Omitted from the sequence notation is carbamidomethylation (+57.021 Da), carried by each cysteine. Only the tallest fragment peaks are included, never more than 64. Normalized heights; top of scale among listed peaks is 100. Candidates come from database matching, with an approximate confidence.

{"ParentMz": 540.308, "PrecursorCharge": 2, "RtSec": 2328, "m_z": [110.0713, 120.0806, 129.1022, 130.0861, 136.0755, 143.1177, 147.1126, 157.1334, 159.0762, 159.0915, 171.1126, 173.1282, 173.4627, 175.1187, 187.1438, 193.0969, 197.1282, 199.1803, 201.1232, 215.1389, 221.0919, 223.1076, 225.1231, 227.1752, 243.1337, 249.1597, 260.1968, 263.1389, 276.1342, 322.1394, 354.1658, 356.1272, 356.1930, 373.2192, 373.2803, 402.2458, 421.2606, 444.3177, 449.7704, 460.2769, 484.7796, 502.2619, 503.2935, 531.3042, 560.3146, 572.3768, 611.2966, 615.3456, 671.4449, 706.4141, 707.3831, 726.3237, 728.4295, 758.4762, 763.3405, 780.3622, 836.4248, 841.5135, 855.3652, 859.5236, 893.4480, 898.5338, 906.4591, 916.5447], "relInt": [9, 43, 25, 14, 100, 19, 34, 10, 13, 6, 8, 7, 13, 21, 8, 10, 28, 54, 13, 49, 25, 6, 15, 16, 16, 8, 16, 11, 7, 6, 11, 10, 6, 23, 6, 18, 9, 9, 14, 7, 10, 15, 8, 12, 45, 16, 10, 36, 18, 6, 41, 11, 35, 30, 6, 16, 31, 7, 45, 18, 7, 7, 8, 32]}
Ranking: {"YGTSVQALLK": 0.99}
PTMs: none
Matched intensity: 34%
Bond coverage: 9 of 9
Order not shown by the fragments: none
Peak labels: 147.11: y(1), 260.20: y(2), 373.28: y(3), 444.32: y(4), 572.38: y(5), 671.44: y(6), 758.48: y(7), 859.52: y(8), 916.54: y(9), 221.09: b(2), 322.14: b(3), 129.10: y(1)-H2O, 130.09: y(1)-NH3, 841.51: y(8)-H2O, 421.26: y(8)-H2O++, 898.53: y(9)-H2O, 449.77: y(9)-H2O++, 193.10: a(2), 531.30: prec-H2O++, 136.08: Y immonium

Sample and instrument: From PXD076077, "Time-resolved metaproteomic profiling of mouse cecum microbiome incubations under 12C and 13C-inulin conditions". The digesting enzyme was trypsin. Data were collected with HCD fragmentation on Orbitrap Fusion.